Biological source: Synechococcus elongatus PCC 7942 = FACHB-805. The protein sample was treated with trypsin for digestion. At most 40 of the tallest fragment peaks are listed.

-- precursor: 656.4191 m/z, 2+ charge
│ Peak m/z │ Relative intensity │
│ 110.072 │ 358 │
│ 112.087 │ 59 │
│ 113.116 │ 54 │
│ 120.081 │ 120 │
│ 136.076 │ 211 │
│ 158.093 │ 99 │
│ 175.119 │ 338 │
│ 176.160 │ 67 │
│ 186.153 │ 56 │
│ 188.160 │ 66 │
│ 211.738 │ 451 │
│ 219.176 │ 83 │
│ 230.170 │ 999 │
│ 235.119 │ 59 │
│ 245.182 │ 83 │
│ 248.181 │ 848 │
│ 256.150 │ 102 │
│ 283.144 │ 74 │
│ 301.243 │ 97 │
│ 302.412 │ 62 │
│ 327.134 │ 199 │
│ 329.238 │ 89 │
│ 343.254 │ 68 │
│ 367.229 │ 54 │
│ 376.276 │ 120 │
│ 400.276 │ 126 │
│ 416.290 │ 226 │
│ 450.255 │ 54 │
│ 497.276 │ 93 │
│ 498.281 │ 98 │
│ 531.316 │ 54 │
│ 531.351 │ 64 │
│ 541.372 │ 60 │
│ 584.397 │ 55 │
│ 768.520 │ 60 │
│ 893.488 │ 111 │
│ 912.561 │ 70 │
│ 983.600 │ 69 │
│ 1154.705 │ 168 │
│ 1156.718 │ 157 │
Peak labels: {"y1 +R": 175.119, "y8": 912.561, "y9 +A": 983.600, "b1 +(tmt)-V": 329.238, "b2 +A": 400.276, "b4 +IA": 584.397, "b6 +IA": 768.520, "y1-NH3": 158.093, "a1": 301.243, "Imm-R-NH3": 112.087, "cleaved tag": 230.170}
Ranking:
#1 (tmt)-VAIAIAIQQR (prob. 99%)
Theoretical neutral mass: 1310.8237 Da
Bonds covered: 5 of 9
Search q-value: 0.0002
From protein: Uncharacterized protein (Synpcc7942_0742, Q31Q95)
Residues: 11-20
Measured neutral mass: 1310.824 Da